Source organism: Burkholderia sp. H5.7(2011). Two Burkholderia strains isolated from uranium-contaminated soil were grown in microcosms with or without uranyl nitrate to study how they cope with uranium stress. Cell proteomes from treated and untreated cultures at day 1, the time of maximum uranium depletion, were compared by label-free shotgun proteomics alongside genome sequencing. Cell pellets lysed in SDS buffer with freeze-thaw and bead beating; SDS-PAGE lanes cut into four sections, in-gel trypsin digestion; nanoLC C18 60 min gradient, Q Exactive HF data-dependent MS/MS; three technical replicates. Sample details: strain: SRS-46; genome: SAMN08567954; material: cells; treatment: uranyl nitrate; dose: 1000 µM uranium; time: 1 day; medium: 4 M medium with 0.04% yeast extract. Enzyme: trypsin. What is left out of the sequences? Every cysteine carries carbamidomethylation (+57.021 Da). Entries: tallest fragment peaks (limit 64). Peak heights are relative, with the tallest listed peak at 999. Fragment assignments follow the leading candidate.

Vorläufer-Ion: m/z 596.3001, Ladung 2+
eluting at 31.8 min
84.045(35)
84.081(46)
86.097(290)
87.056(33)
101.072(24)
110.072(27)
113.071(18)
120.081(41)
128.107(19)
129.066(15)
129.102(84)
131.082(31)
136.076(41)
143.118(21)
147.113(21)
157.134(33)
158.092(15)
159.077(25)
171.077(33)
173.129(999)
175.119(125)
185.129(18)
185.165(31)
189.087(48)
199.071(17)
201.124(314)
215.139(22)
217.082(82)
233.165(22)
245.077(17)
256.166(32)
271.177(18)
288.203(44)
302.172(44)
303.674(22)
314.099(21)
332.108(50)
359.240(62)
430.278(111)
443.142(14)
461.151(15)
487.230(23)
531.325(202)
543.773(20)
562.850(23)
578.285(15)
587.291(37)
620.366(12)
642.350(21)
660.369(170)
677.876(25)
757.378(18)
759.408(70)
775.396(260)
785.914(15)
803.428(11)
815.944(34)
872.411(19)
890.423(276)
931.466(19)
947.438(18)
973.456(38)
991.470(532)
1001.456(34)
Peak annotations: 173.129 (a_2); 991.470 (y_9); 201.124 (b_2); 86.097 (imm. L/I); 890.423 (y_8); 775.396 (y_7); 531.325 (y_5); 660.369 (y_6); 175.119 (y_1); 430.278 (y_4); 217.082 (internal TD); 359.240 (y_3); 332.108 (internal TDD); 189.087 (internal TD-CO); 288.203 (y_2); 302.172 (b_3); 973.456 (y_9-H2O); 587.291 (precursor-H2O^2+); 84.045 (imm. E-H2O); 157.134 (internal AL-CO); 256.166 (internal AAL); 487.230 (y_9-H2O^2+); 215.139 (internal LT); 314.099 (internal TDD-H2O); 543.773 (y_10-H2O^2+); 872.411 (y_8-H2O); 271.177 (y_2-NH3); 185.129 (internal AL); 757.378 (y_7-H2O); 199.071 (internal TD-H2O); 245.077 (internal DE); 158.092 (y_1-NH3); 461.151 (internal TDDE)
Hits:
  SLTDDETAALR, very high, 99%
Modifications: none
Elemental formula: C48H82N14O21
Precursor error: +6.5 ppm
Share of listed intensity explained: 82%
Backbone bonds with an ion: 9 of 10
Order taken from the database: S1-L2